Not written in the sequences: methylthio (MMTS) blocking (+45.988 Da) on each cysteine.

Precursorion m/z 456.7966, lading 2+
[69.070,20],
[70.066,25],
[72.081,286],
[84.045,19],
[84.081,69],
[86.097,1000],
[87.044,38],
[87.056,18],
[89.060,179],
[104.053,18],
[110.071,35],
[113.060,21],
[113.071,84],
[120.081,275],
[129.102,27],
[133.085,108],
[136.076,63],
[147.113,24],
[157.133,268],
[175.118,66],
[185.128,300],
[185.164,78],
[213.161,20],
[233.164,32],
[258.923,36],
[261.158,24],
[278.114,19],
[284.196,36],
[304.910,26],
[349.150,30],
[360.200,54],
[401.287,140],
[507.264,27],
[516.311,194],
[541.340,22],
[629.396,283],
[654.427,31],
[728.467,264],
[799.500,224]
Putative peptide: IAVLDILR, confident
Modifications: none; Calculated monoisotopic mass: 911.5804 Da; Precursor error: -1.9 ppm; Explained intensity: 70%; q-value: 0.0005; Order taken from the database: none
Peaks accounted for: {"y1": 175.118, "y3": 401.287, "y4": 516.311, "y5": 629.396, "y6": 728.467, "y7": 799.500, "b2": 185.128, "b3": 284.196, "a2": 157.133, "internal VL-CO": 185.164, "internal VL": 213.161, "immonium V": 72.081, "immonium L/I": 86.097}

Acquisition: The sample was taken from Saccharomyces cerevisiae. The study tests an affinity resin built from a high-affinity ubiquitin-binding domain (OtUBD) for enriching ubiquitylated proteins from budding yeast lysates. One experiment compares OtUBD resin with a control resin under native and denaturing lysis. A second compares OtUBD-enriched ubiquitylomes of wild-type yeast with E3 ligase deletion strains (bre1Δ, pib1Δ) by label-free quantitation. Sample conditions: material: whole cell lysate, affinity pulldown eluate; medium: YPD; time: mid-exponential phase. Protease used: trypsin. MS instrument: Q Exactive.